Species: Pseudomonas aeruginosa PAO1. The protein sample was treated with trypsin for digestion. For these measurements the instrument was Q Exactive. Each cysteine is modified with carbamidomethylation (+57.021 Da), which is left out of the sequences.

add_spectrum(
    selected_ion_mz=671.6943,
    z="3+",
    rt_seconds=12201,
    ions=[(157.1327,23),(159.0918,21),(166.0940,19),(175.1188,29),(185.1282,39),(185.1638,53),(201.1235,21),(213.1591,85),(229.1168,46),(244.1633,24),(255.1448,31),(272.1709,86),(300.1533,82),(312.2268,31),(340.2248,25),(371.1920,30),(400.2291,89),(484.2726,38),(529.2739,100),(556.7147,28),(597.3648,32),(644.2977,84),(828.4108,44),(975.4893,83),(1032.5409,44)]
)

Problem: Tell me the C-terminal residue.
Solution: Arginine, R.

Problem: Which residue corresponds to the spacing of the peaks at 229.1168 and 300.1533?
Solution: Between the peaks lies a gap of 71.0365, matching alanine (A), for which the residue mass is 71.0371.

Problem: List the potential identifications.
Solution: IDALALAQELFALDEGAPR
Probability: 99%

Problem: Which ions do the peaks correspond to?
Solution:
| m/z | ion |
|---|---|
| 157.1327 | int AL-CO |
| 175.1188 | y1 |
| 185.1282 | int AL |
| 201.1235 | a2 |
| 229.1168 | b2 |
| 255.1448 | y2-NH3 |
| 272.1709 | y2 |
| 300.1533 | b3 |
| 371.1920 | int QEL |
| 400.2291 | y4 |
| 484.2726 | b5 |
| 529.2739 | y5 |
| 597.3648 | b6 |
| 644.2977 | y6 |
| 828.4108 | y8 |
| 975.4893 | y9 |